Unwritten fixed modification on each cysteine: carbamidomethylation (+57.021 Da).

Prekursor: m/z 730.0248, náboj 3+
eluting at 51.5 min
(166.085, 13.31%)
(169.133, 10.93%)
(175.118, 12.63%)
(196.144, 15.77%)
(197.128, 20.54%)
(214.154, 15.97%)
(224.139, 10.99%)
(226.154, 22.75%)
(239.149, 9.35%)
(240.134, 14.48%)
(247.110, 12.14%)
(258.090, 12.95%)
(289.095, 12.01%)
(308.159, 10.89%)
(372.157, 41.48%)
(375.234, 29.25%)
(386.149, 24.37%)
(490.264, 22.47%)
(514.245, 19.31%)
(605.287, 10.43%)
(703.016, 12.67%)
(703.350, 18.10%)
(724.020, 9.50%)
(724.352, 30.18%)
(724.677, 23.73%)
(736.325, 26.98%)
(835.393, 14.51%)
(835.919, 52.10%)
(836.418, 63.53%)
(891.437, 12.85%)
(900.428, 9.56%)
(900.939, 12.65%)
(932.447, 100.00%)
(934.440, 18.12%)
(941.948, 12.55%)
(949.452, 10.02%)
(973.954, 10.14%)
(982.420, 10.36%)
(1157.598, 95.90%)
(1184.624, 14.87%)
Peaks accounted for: 175.12 is y_1 +R, 375.23 is y_3 +LS, 490.26 is y_4 +D, 605.29 is y_5 +D, 736.33 is y_6 +M, 835.39 is y_7 +V, 932.45 is y_8 +P, 1157.60 is y_10 +PK, 835.92 is y_14^2, 900.43 is y_15^2 +E, 973.95 is y_16^2 +M(ox), 891.44 is y_15-18^2, 224.14 is b_2-18, 372.16 is b_3-17, 214.15 is a_2, 724.02 is p-18^3, 724.35 is p-17^3, 169.13 is PV-28 internal, 197.13 is PV internal, 226.15 is KP internal, 258.09 is PC internal, 289.10 is CQ internal, 386.15 is PCQ internal, 514.25 is PCQK internal, 836.42 is y_14^2 isotope
Assignment: QLM(ox)EPCQKPKPVMDDLSR (0.99)
Calculated monoisotopic mass: 2187.0486 Da; Mass error: +1.8 ppm; Share of listed intensity explained: 77%; Bonds covered: 11 of 17; Protein match: Tyrosine-protein kinase (MEDL_6393, A0A8S3Q462); Protein's organism: Mytilus edulis; Neutral mass: 2187.053 Da; Order not shown by the fragments: Q1-L2, P5-K8, P9-K10, L16-S17

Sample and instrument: The sample analysed here came from Mytilus edulis. Sample details: material: digestive gland mitochondria; extract: phosphoprotein enrichment; treatment: normoxic control. Protein cleavage by trypsin. Instrument of acquisition: Q Exactive.